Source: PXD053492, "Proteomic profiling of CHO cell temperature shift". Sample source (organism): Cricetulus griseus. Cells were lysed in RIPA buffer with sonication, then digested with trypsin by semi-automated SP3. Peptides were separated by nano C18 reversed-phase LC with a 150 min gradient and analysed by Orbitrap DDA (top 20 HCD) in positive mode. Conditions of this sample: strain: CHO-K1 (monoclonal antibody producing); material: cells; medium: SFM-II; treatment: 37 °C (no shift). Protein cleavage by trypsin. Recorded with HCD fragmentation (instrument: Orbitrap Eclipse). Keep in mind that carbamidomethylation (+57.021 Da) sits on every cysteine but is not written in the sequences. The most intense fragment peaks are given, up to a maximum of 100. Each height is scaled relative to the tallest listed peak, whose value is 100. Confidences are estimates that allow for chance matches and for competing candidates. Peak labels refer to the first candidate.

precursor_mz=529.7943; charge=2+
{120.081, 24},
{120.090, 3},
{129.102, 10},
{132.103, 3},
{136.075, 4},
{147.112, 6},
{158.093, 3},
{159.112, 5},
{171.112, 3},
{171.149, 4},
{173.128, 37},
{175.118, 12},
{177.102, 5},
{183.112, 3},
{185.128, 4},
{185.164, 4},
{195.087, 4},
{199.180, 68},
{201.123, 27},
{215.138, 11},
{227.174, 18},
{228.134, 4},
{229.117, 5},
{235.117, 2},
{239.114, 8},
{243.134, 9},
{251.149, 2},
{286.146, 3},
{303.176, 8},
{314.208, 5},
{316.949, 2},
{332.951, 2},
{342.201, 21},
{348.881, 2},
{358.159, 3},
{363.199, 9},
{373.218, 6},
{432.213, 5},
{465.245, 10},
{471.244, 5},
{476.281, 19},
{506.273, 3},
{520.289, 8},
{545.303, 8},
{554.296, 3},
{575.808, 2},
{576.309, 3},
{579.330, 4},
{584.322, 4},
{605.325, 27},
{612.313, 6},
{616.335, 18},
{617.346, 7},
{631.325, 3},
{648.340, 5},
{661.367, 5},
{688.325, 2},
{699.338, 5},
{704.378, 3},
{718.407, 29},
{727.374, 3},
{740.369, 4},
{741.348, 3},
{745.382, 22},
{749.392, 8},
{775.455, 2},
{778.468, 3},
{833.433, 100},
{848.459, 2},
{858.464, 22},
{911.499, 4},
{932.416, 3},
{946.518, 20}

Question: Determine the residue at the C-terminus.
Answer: Arginine [R].

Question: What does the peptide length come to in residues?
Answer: 9 residues long.

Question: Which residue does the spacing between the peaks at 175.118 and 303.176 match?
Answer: The spacing comes out at 128.058. That corresponds to glutamine (Q), residue mass 128.059.

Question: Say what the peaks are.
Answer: {"y1": 175.118, "y2": 303.176, "y3": 432.213, "y4": 545.303, "y5": 616.335, "y6": 745.382, "y7": 858.464, "b2": 201.123, "b3": 314.208, "y1-17": 158.093, "y2-17": 286.146, "y6-18": 727.374, "b2-18": 183.112, "a2": 173.128}

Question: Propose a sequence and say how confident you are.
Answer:
1. SLLEALEQR (99%)